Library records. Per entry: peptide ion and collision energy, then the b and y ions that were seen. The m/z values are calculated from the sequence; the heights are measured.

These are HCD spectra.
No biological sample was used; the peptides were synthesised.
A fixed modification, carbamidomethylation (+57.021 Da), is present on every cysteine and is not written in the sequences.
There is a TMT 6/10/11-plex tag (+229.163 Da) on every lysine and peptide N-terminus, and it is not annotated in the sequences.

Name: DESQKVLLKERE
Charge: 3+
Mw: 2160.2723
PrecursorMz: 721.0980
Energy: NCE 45
mz: [345.197, 304.162, 474.240, 523.798, 689.330, 561.272, 573.332, 629.874, 1016.630, 148.060, 433.204, 790.462, 903.546, 686.416, 909.048, 1046.588, 1115.699, 844.527, 929.566]
rel_int: [100, 35, 32, 24, 18, 15, 14, 11, 9, 8, 8, 7, 7, 6, 4, 4, 4, 3, 3]
ann: ["b1+", "y2+", "b2+", "b5++", "b4+", "b3+", "b6++", "b7++", "y6+", "y1+", "y3+", "y4+", "y5+", "b8++", "y11++", "b5+", "y7+", "y10++", "b10++"]

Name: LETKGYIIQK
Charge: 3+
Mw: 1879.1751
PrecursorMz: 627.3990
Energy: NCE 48
mz: [376.276, 472.297, 343.254, 504.334, 575.847, 617.418, 494.316, 573.345, 950.587, 632.389, 465.805, 730.502, 1150.687, 987.624, 688.931]
rel_int: [100, 94, 81, 74, 73, 53, 46, 33, 21, 20, 18, 18, 11, 10, 6]
ann: ["y1+", "b2+", "b1+", "y2+", "b6++", "y3+", "b5++", "b3+", "y6+", "b7++", "b4++", "y4+", "b6+", "b5+", "b8++"]

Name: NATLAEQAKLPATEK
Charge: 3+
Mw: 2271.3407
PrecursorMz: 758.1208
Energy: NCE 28
mz: [749.953, 774.456, 693.411, 376.276, 722.450, 415.250, 622.903, 887.540, 344.213, 629.382, 822.490, 829.462, 949.043, 606.366, 658.421, 700.419, 929.556, 516.298, 833.998, 879.032, 884.522, 957.520, 505.318, 677.403, 786.972, 387.732, 965.075]
rel_int: [100, 71, 44, 19, 14, 8, 8, 8, 7, 7, 7, 7, 7, 6, 6, 6, 6, 4, 4, 4, 4, 4, 3, 3, 3, 1, 1]
ann: ["b10++", "y5+", "b9++", "y1+", "y9++", "b2+", "y7++", "y6+", "b1+", "b4+", "y11++", "b6+", "b14++", "y3+", "y8++", "b5+", "y13++", "b3+", "b12++", "y12++", "b13++", "b7+", "y2+", "y4+", "y10++", "y5++", "y14++"]

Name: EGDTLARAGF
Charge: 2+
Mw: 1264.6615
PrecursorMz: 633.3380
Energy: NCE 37
mz: [634.367, 531.261, 632.309, 745.393, 735.415, 166.086, 359.213, 816.430, 907.463, 223.108, 486.769, 522.288]
rel_int: [100, 12, 9, 8, 7, 4, 4, 4, 4, 3, 2, 1]
ann: ["y6+", "b3+", "b4+", "b5+", "y7+", "y1+", "b1+", "b6+", "y9+", "y2+", "b7++", "b8++"]

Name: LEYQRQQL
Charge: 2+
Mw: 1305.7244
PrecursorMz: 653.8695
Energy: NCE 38
mz: [472.297, 635.360, 763.419, 964.485, 460.264, 835.442, 588.322, 343.254, 524.293, 260.160, 672.379, 132.102, 388.219, 544.320]
rel_int: [100, 80, 73, 63, 62, 56, 50, 47, 27, 13, 11, 10, 8, 8]
ann: ["b2+", "b3+", "b4+", "y7+", "b5++", "y6+", "b7++", "b1+", "b6++", "y2+", "y5+", "y1+", "y3+", "y4+"]

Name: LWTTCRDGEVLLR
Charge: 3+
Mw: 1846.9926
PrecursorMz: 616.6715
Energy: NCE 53
mz: [175.119, 343.254, 529.334, 686.420, 500.355, 288.203, 630.381, 401.287, 674.829, 801.446, 581.797, 731.429, 629.398, 401.227]
rel_int: [100, 71, 20, 17, 13, 11, 10, 8, 5, 5, 3, 3, 2, 1]
ann: ["y1+", "b1+", "b2+", "y6+", "y4+", "y2+", "b3+", "y3+", "b9++", "y7+", "b7++", "b4+", "y5+", "y7++"]

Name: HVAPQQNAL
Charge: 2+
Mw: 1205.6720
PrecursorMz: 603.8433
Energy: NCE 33
mz: [537.335, 502.777, 466.298, 445.756, 538.296, 762.446, 381.727, 367.229, 670.352, 890.505, 203.139, 317.182, 317.697, 634.387, 132.102, 741.389, 1004.547]
rel_int: [100, 33, 26, 23, 22, 22, 14, 11, 8, 8, 4, 3, 2, 2, 1, 1, 1]
ann: ["b3+", "b7++", "b2+", "b6++", "b8++", "b5+", "b5++", "b1+", "y6+", "b6+", "y2+", "y3+", "b4++", "b4+", "y1+", "y7+", "b7+"]

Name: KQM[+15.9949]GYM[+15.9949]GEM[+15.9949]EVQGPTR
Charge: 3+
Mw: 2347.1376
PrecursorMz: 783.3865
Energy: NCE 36
mz: [657.368, 430.241, 175.119, 541.807, 358.247, 786.410, 558.299, 708.357, 1119.510, 294.218, 373.219, 431.765, 460.275, 587.428, 615.325, 846.396, 933.446, 643.836, 715.487, 781.875, 1062.488, 276.167]
rel_int: [100, 82, 71, 65, 53, 53, 47, 35, 35, 29, 24, 24, 24, 24, 24, 24, 24, 12, 12, 12, 12, 6]
ann: ["y6+", "y4+", "y1+", "b5++", "b2++", "y7+", "y5+", "b8++", "y10+", "b1++", "y3+", "b3++", "b4++", "b1+", "b6++", "b10++", "y8+", "b7++", "b2+", "b9++", "y9+", "y2+"]